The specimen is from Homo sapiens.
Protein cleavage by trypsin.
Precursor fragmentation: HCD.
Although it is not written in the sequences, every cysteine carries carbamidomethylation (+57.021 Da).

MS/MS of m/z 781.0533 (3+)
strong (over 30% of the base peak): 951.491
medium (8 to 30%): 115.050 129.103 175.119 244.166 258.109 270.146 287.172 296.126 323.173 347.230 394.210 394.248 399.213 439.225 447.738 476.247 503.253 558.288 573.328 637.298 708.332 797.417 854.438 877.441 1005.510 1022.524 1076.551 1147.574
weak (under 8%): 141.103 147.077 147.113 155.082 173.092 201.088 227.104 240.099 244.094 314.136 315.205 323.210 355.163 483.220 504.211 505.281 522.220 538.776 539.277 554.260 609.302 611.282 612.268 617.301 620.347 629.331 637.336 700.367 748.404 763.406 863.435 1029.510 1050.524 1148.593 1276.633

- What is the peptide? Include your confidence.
  (+43.01)-AEPPKAPEQEQAAPGPAAGGEAPK
Posterior probability: 99%

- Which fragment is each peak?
  115.050 b1; 129.103 y1-H2O; 147.113 y1; 155.082 internal PG; 173.092 internal EA-CO; 201.088 internal EA; 227.104 internal EP; 240.099 internal EQ-H2O; 244.094 b2; 244.166 y2; 258.109 internal EQ; 315.205 y3; 323.173 internal APGP; 323.210 internal PPK; 355.163 internal PEQ; 394.210 internal PGPAA; 394.248 internal PPKA; 399.213 y9(2+); 476.247 y11(2+); 483.220 internal PAAGGE; 503.253 y12-NH3(2+); 538.776 y13-NH3(2+); 558.288 y6; 612.268 internal PEQEQ; 629.331 y7; 637.336 b6; 700.367 y8; 797.417 y9; 854.438 y10; 863.435 b8; 951.491 y11; 1005.510 y12-NH3; 1022.524 y12; 1076.551 y13-NH3

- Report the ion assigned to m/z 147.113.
  m/z 147.113 is assigned as y1, that is, the last residue (K), charge 1+.

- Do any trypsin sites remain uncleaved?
  1 in total, after K5.